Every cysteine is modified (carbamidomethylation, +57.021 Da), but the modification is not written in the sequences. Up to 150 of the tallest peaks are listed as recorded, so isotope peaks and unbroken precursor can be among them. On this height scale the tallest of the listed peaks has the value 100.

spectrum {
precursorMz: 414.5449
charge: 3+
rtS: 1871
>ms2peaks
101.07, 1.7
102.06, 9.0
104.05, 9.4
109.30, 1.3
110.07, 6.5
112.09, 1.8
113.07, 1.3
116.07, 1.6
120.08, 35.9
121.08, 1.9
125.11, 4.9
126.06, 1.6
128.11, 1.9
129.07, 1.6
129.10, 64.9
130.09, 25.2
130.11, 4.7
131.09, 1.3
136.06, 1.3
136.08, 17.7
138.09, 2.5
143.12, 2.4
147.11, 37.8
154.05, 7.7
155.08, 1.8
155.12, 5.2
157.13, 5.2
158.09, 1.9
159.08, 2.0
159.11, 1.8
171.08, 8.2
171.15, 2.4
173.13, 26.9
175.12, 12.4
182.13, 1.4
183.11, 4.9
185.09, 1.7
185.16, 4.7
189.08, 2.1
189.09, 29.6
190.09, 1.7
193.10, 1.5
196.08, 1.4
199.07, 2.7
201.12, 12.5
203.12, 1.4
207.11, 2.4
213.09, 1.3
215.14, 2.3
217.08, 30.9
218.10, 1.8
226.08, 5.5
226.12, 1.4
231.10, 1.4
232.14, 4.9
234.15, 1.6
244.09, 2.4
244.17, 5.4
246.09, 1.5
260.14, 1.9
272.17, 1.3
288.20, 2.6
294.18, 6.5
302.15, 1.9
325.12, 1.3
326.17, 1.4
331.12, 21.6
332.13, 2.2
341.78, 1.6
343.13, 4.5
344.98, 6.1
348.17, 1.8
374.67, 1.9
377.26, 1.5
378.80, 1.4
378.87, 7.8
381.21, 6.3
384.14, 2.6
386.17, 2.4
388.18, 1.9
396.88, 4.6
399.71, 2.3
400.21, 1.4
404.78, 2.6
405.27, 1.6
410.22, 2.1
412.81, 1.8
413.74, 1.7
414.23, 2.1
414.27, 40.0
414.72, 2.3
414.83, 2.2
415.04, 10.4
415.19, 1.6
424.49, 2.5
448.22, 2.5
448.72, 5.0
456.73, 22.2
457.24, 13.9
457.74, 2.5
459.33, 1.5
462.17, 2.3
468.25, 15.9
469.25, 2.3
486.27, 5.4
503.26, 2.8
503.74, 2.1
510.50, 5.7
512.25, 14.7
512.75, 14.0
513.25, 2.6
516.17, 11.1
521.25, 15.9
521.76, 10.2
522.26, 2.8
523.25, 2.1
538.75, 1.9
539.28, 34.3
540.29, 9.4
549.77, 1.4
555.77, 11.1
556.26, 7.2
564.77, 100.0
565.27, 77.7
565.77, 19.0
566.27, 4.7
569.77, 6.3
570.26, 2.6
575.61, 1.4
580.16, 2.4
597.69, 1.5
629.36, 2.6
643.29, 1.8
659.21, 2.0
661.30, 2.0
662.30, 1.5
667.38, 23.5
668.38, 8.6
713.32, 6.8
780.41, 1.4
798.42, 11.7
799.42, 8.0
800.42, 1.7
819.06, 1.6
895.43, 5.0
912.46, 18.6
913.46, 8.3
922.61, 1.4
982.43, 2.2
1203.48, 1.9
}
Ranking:
- LSENMKASSFK: secure, 99%
Mods: none
Cleavages seen: 10 of 10
Protein match: H/ACA ribonucleoprotein complex subunit 1 (GAR1, Q9NY12)
Position in protein: 129-139
Protein's organism: Homo sapiens
Labelled peaks:
* 102.06 = imm(E)
* 104.05 = imm(M)
* 120.08 = imm(F)
* 121.08 = imm(F) isotope
* 129.10 = y1-H2O
* 130.09 = y1-NH3
* 130.11 = y1-H2O isotope
* 131.09 = y1-NH3 isotope
* 147.11 = y1
* 159.08 = internal-AS
* 173.13 = a2
* 183.11 = b2-H2O
* 189.09 = internal-SE-CO
* 190.09 = internal-SE-CO isotope
* 199.07 = internal-SE-H2O
* 201.12 = b2
* 217.08 = internal-SE
* 218.10 = internal-NM-CO
* 226.08 = internal-EN-H2O
* 244.09 = internal-EN
* 246.09 = internal-NM
* 260.14 = internal-MK
* 294.18 = y2
* 331.12 = internal-SEN
* 332.13 = internal-SEN isotope
* 381.21 = y3
* 399.71 = y7++
* 400.21 = y7++ isotope
* 448.22 = y8-NH3++
* 456.73 = y8++
* 457.24 = y8++ isotope
* 457.74 = y8++ 2nd isotope
* 462.17 = internal-SENM
* 468.25 = y4
* 469.25 = y4 isotope
* 512.25 = y9-H2O++
* 512.75 = y9-H2O++ isotope
* 513.25 = y9-H2O++ 2nd isotope
* 521.25 = y9++
* 521.76 = y9++ isotope
* 522.26 = y9++ 2nd isotope
* 539.28 = y5
* 540.29 = y5 isotope
* 555.77 = y10-H2O++
* 564.77 = y10++
* 565.27 = y10++ isotope
* 565.77 = y10++ 2nd isotope
* 566.27 = y10++ 3rd isotope
* 667.38 = y6
* 668.38 = y6 isotope
* 780.41 = y7-H2O
* 798.42 = y7
* 799.42 = y7 isotope
* 800.42 = y7 2nd isotope
* 895.43 = y8-NH3
* 912.46 = y8
* 913.46 = y8 isotope

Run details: Species sampled: Homo sapiens. Recorded for this sample: strain: K562; material: nuclear fraction; extract: total protein; method: nanoLC-MS/MS Q Exactive Plus, data-dependent. Peptides were generated by digestion with trypsin. The spectra were recorded with HCD fragmentation.